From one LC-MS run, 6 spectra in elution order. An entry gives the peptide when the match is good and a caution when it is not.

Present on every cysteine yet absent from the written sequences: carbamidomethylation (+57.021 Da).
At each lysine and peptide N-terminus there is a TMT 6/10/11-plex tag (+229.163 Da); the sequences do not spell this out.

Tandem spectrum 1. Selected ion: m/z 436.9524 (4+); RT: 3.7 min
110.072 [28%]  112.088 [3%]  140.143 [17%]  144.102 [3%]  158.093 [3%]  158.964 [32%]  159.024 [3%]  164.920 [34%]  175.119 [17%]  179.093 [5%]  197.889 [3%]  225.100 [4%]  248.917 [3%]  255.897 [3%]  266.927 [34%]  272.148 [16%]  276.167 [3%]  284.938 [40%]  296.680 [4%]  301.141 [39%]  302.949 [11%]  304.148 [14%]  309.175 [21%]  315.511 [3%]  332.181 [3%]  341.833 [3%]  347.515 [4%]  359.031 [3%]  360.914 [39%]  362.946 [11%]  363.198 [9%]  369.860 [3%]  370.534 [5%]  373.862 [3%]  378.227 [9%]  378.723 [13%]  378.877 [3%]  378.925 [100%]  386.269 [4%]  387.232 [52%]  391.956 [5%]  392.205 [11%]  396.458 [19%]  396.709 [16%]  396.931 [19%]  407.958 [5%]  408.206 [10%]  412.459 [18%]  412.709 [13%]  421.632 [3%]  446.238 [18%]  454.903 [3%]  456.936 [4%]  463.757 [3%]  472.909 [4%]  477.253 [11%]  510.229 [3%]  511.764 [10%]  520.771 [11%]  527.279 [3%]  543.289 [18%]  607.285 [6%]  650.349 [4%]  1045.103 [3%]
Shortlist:
1. RHS(ph)HSHSPM(ox)STR - fairly high, 85%
2. RHSHS(ph)HSPM(ox)STR - very low, 10%
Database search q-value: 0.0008; Taxon: Mus musculus
Explained peaks (best match):
y1 175.12
y2 276.17
y3 363.20
y4 510.23
y5 607.29
y5++ 304.15
b1 386.27
y1-NH3 158.09
y4-CH4SO 446.24
y5-CH4SO 543.29
y5-CH4SO++ 272.15
b3-H3PO4++ 296.68
b6-H3PO4++ 477.25
b7-H3PO4++ 520.77
precursor-H3PO4++++ 412.46
imm. H 110.07
imm. R-NH3 112.09
precursor-H3PO4++++ M+1 412.71

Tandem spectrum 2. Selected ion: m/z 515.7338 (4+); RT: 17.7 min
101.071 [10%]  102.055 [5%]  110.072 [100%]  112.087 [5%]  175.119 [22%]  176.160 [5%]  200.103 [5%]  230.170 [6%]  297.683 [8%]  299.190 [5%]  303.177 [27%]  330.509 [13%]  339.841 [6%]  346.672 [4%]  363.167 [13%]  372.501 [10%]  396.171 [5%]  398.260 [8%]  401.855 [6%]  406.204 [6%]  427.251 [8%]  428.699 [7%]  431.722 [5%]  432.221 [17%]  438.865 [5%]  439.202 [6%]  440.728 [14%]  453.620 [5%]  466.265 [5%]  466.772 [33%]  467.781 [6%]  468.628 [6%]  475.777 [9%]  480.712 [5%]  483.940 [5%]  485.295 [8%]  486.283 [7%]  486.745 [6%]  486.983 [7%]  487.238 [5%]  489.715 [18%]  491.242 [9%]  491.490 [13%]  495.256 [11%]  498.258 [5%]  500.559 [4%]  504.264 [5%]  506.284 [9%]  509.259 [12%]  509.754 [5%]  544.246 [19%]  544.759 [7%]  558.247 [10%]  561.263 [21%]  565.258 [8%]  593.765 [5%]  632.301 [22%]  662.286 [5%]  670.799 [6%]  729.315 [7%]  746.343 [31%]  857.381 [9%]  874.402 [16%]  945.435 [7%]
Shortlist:
1. S(ph)VSHGSNHAQNAEEQR - fairly high, 95%
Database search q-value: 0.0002; Taxon: Mus musculus
Explained peaks:
y1 175.12
y2 303.18
y3 432.22
y4 561.26
y5 632.30
y6 746.34
y7 874.40
y8 945.44
y12++ 670.80
b7++ 489.72
b8++ 558.25
b8+++ 372.50
b9++ 593.77
b10+++ 438.87
b12+++ 500.56
y6-NH3 729.32
y7-NH3 857.38
y7-H2O++ 428.70
y12-NH3++ 662.29
b2-H3PO4 398.26
b3-H3PO4 485.30
b3-H2O 565.26
b7-H3PO4++ 440.73
b7-H2O++ 480.71
b8-H3PO4++ 509.26
precursor-H3PO4++++ 491.24
int(AQ) 200.10
imm. Q 101.07
imm. E 102.06
imm. H 110.07
imm. R-NH3 112.09
cleaved tag 230.17
b10+++ M+1 439.20
precursor-H3PO4++++ M+1 491.49

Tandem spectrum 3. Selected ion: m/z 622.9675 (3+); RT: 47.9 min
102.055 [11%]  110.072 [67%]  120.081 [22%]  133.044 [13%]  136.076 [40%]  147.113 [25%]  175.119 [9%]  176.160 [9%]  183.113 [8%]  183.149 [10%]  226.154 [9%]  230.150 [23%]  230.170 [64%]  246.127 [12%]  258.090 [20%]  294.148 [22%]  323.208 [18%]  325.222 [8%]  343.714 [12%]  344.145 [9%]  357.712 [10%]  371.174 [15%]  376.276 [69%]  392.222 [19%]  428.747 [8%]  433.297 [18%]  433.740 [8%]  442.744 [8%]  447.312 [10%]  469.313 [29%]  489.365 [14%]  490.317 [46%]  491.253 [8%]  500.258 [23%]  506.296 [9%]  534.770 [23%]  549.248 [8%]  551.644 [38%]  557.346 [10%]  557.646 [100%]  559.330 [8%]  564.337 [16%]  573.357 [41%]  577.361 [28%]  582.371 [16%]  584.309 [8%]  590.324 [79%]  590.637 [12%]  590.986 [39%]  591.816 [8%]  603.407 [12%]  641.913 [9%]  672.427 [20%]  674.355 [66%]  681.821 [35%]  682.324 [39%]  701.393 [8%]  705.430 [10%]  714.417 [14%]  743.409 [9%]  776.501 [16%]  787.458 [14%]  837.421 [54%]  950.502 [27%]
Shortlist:
1. FLSHS(ph)TDS(ph)LNK - fairly high, 95%
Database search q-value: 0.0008; Taxon: Mus musculus
Explained peaks:
y1 376.28
y3 603.41
b2 490.32
b3 577.36
b4 714.42
b4++ 357.71
b7++ 549.25
y4-H3PO4 672.43
y5-H3PO4 787.46
b5-H3PO4++ 392.22
b6-H3PO4++ 442.74
b7-H3PO4++ 500.26
imm. H 110.07
imm. F 120.08
cleaved tag 230.17

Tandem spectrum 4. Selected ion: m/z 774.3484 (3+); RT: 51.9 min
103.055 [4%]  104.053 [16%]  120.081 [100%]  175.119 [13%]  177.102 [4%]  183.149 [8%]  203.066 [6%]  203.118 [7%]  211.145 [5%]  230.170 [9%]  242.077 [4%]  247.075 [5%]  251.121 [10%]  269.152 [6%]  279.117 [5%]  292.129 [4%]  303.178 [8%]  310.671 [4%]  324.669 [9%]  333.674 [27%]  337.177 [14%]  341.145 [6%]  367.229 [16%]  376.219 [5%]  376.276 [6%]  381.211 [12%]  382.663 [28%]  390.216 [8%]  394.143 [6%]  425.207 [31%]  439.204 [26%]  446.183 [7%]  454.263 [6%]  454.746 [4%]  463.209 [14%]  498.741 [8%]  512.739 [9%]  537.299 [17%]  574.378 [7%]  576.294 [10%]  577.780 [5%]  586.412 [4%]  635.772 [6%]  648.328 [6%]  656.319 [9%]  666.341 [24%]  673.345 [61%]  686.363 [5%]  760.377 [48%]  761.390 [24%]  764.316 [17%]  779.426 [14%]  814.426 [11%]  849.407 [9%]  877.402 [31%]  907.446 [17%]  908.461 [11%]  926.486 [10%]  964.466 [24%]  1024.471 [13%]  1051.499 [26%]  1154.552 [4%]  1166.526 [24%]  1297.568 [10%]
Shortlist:
1. HST(ph)ELFMDSGFSPLCQR - medium, 75%
2. HS(ph)TELFMDSGFSPLCQR - very low, 20%
Taxon: Mus musculus
Explained peaks (best match):
y1 175.12
y2 303.18
y3 463.21
y4 576.29
y5 673.35
y5++ 337.18
y6 760.38
y7 907.45
y8 964.47
y9 1051.50
y10 1166.53
y11 1297.57
b1 367.23
b2 454.26
b4 764.32
b4++ 382.66
b5 877.40
b5++ 439.20
b6 1024.47
b6++ 512.74
b8++ 635.77
y3-NH3 446.18
y5-NH3 656.32
b3-H3PO4 537.30
b3-H3PO4++ 269.15
b4-H3PO4 666.34
b4-H3PO4++ 333.67
b5-H3PO4 779.43
b5-H3PO4++ 390.22
b6-H3PO4 926.49
a5 849.41
int(PL-CO) 183.15
int(DS) 203.07
int(PL) 211.15
int(MD) 247.08
int(FM-CO) 251.12
int(FM) 279.12
int(SGF) 292.13
int(FMD) 394.14
imm. M 104.05
imm. F 120.08
cleaved tag 230.17

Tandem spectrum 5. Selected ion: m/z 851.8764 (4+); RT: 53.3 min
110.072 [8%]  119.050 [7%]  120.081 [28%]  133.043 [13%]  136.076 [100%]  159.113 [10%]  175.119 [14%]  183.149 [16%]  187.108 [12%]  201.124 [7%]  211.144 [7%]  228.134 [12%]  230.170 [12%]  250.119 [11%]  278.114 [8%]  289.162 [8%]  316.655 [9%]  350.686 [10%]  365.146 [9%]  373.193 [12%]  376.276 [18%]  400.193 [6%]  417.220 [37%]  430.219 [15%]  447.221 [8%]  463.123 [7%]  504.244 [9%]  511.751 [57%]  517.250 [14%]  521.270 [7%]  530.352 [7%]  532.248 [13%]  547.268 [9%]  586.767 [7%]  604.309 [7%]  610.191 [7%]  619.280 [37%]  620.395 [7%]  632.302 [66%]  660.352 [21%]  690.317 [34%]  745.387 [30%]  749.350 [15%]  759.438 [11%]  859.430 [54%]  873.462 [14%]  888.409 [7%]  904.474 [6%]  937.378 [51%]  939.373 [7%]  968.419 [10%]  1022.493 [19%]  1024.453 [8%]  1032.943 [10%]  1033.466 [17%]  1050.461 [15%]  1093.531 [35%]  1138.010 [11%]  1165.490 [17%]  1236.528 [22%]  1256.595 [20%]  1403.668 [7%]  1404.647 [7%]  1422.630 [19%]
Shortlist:
1. GCGQINYAYFDS(ph)PTVSVADLSCASDQNR - fairly high, 90%
2. GCGQINYAYFDSPT(ph)VSVADLSCASDQNR - very low, 5%
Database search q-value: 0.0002; Taxon: Mus musculus
Explained peaks (best match):
y1 175.12
y2 289.16
y3 417.22
y4 532.25
y5 619.28
y6 690.32
y8 937.38
y9 1050.46
y10 1165.49
y11 1236.53
y13 1422.63
b2 447.22
b3 504.24
b4 632.30
b5 745.39
b6 859.43
b7 1022.49
b8 1093.53
b9 1256.60
b10 1403.67
y3-NH3 400.19
a4 604.31
int(VS-CO) 159.11
int(VS) 187.11
int(TV) 201.12
int(IN) 228.13
int(NY-CO) 250.12
int(NY) 278.11
imm. F 120.08
imm. C(cam) 133.04
imm. Y 136.08
cleaved tag 230.17

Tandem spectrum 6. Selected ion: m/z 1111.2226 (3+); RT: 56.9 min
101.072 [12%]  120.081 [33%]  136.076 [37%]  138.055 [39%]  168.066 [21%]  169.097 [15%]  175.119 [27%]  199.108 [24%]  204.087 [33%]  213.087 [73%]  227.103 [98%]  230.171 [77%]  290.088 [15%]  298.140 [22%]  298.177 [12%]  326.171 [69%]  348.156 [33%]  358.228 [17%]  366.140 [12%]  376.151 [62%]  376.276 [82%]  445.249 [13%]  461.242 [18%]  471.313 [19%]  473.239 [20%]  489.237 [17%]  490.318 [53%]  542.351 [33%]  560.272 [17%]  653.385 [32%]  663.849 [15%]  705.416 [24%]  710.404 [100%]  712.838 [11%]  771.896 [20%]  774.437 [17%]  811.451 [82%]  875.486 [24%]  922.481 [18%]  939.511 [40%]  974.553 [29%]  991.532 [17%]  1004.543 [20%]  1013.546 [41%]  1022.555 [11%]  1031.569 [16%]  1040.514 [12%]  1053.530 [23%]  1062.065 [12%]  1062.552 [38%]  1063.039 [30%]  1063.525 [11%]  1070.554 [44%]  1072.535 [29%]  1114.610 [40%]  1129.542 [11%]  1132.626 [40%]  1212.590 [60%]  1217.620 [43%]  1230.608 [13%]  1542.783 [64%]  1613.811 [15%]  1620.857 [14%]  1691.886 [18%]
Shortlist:
1. QLAYS(ph)TVGTPDYIAPEVFMQTGYNK - fairly high, 95%
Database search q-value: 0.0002; Taxon: Mus musculus
Explained peaks:
y1 376.28
y2 490.32
y3 653.39
y4 710.40
y5 811.45
y6 939.51
y7 1070.55
y8 1217.62
y11 1542.78
y11++ 771.90
y12 1613.81
b1 358.23
b2 471.31
b3 542.35
b4 705.42
b7 1072.54
b8 1129.54
b9 1230.61
y6-NH3 922.48
y7-NH3 1053.53
b5-H3PO4 774.44
b6-H3PO4 875.49
b7-H3PO4 974.55
b8-H3PO4 1031.57
b9-H3PO4 1132.63
b9-H2O 1212.59
b13-H3PO4 1620.86
b14-H3PO4 1691.89
int(AP) 169.10
int(TP) 199.11
int(PD) 213.09
int(PE) 227.10
int(APE) 298.14
int(PEV) 326.17
int(PDY) 376.15
int(PEVF) 473.24
int(PDYI) 489.24
int(PDYIA) 560.27
imm. Q 101.07
imm. F 120.08
imm. Y 136.08
cleaved tag 230.17

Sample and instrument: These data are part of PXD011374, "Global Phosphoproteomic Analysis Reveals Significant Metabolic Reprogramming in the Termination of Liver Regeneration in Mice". This sample is of Mus musculus origin. Sample details: material: liver; extract: phosphopeptides (IMAC enrichment). Digestion was done with trypsin. Instrument: Q Exactive Plus (fragmentation by HCD).